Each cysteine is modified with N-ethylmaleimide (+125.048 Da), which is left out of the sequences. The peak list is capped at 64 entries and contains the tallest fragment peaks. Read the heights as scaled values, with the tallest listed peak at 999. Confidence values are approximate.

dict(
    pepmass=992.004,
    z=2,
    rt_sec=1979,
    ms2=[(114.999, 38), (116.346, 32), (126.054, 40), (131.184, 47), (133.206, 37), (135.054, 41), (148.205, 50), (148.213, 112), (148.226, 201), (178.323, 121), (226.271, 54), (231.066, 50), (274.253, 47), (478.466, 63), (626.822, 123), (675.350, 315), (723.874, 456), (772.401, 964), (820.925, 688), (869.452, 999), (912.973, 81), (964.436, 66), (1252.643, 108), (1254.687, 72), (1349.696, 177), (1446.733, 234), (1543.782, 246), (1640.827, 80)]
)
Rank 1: SASPPPPPPPSQQGQGAGLGR
Match probability: 90%
Runners-up: -
Modifications: none; Cleavages seen: 7 of 20; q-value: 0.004; From protein: Transmembrane adaptor Erv26-domain containing protein (AAT19DRAFT_8511, A0A2T0AHF7); Organism: Rhodotorula toruloides; Specificity: one end was not made by the enzyme
Fragment annotation: y13++ = 626.822 | y14++ = 675.350 | y15++ = 723.874 | y16++ = 772.401 | y17++ = 820.925 | y18++ = 869.452 | y19++ = 912.973 | y13+ = 1252.643 | y14+ = 1349.696 | y15+ = 1446.733 | y16+ = 1543.782 | y17+ = 1640.827

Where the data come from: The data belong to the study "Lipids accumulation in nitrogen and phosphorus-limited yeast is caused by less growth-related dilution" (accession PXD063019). The study covers Yarrowia lipolytica and Rhodotorula toruloides. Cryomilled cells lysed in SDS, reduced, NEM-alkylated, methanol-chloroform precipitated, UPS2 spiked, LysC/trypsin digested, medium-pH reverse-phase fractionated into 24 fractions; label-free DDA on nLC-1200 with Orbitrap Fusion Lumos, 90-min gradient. Recorded for this sample: strain: IFO0880; material: cells; method: label-free data-dependent acquisition, Orbitrap Fusion Lumos. Cleavage enzyme: trypsin. Peptide fragmentation: HCD.